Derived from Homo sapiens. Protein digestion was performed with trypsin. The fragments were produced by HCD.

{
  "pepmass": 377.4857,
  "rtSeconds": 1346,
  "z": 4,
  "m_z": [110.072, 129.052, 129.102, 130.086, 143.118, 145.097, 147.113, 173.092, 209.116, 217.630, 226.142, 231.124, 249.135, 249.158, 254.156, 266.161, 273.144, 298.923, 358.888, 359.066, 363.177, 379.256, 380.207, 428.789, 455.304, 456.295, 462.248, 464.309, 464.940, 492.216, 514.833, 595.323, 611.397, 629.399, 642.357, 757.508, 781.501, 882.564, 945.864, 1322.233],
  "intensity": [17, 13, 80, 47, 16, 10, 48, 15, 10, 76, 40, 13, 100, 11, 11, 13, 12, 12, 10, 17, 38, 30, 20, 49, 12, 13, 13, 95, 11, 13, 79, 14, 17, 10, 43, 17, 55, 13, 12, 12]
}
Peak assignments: 110.072 -> immonium H, 129.102 -> y1-H2O, 130.086 -> y1-NH3, 145.097 -> int TA-CO, 147.113 -> y1, 173.092 -> int TA, 249.135 -> b2-NH3, 266.161 -> b2, 363.177 -> b3-NH3, 379.256 -> y6++, 380.207 -> b3, 428.789 -> y7++, 462.248 -> b4-NH3, 464.309 -> y8++, 514.833 -> y9++, 757.508 -> y6
Candidates, best first:
#1 KHNVTAVVRLNKK: secure, 99%
Elemental formula: C66H119N23O17
Monoisotopic mass: 1505.9154 Da
Residues whose order the peaks leave open: K1-H2, V8-K12